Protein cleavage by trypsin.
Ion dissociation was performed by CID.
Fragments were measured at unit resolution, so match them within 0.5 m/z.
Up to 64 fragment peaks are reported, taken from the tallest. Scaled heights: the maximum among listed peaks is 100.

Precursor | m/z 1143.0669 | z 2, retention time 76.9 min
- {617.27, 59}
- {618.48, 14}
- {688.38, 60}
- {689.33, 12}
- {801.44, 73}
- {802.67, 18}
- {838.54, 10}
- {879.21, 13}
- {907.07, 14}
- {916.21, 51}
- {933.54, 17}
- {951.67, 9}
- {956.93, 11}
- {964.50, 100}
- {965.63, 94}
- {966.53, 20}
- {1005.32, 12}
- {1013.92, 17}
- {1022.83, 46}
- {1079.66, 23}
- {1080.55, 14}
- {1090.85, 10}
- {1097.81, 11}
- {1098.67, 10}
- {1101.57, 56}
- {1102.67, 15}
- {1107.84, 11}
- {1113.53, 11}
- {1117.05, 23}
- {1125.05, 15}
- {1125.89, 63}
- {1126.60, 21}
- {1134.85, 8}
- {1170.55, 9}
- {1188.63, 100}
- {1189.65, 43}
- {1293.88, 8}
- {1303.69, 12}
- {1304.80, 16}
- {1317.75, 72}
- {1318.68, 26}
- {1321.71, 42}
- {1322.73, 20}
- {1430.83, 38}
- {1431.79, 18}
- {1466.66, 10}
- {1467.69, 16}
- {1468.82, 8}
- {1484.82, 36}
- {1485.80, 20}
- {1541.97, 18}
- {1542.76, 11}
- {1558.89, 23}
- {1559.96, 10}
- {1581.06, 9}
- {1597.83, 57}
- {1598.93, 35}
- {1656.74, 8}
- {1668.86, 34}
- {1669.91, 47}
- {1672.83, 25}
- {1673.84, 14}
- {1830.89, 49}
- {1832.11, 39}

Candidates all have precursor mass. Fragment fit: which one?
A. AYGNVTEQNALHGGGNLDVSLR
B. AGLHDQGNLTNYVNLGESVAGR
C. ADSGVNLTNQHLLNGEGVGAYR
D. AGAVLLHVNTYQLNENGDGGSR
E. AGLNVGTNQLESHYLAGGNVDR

E (AGLNVGTNQLESHYLAGGNVDR). Totals of matched b and y ions: 2 for A, 3 for B, 1 for C, 1 for D and 20 for E.

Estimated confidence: high, 99%
Assignments: 617.27 = y(6) | 688.38 = y(7) | 801.44 = y(8) | 964.50 = y(9) | 1101.57 = y(10) | 1188.63 = y(11) | 1317.75 = y(12) | 1430.83 = y(13) | 1558.89 = y(14) | 1672.83 = y(15) | 1830.89 = y(17) | 916.21 = y(17)²⁺ | 1022.83 = y(19)²⁺ | 1107.84 = y(21)²⁺ | 1321.71 = b(13) | 1484.82 = b(14) | 1597.83 = b(15) | 1668.86 = b(16) | 1170.55 = y(11)-H2O | 907.07 = y(17)-H2O²⁺ | 838.54 = b(9)-NH3 | 951.67 = b(10)-NH3 | 1303.69 = b(13)-H2O | 1466.66 = b(14)-H2O | 1467.69 = b(14)-NH3 | 689.33 = y(7) iso1 | 1102.67 = y(10) iso1 | 1189.65 = y(11) iso1 | 1318.68 = y(12) iso1 | 1322.73 = b(13) iso1 | 1431.79 = y(13) iso1 | 1468.82 = b(14)-NH3 iso1 | 1485.80 = b(14) iso1 | 1559.96 = y(14) iso1 | 1598.93 = b(15) iso1 | 1673.84 = y(15) iso1